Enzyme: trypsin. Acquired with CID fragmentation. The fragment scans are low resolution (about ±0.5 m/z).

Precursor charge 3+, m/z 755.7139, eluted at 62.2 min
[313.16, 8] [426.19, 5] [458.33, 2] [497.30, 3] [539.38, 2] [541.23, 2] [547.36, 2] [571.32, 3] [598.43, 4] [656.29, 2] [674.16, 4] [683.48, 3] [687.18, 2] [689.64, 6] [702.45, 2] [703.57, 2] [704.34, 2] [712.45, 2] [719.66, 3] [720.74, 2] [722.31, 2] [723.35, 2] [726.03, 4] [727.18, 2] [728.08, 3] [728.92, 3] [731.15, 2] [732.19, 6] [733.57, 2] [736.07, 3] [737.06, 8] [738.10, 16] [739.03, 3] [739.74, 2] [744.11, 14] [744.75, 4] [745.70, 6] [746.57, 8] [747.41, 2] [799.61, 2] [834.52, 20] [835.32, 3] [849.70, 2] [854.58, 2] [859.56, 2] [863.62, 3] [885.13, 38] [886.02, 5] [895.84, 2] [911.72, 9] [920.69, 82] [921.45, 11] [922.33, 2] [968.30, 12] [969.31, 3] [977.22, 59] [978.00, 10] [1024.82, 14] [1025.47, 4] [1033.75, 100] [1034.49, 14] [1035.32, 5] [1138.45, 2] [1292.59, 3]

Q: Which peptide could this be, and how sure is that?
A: AQLLATFNNYNDTFGHPITK (99%)

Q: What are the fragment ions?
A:
ion	m/z
y7	799.61
y11	1292.59
y14++	834.52
y15++	885.13
y16++	920.69
y17++	977.22
y18++	1033.75
b3	313.16
b4	426.19
b5	497.30
b6	598.43
y16-H2O++ or y16-NH3++	911.72
y17-H2O++ or y17-NH3++	968.30
y18-H2O++ or y18-NH3++	1024.82

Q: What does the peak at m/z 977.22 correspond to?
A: The m/z 977.22 peak is y17++, meaning the last 17 residues (LATFNNYNDTFGHPITK), charge 2+.

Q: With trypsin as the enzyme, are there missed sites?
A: None were missed.

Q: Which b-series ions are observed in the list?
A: b3, b4, b5 and b6.

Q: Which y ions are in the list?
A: y7, y11, y14, y15, y16, y17 and y18.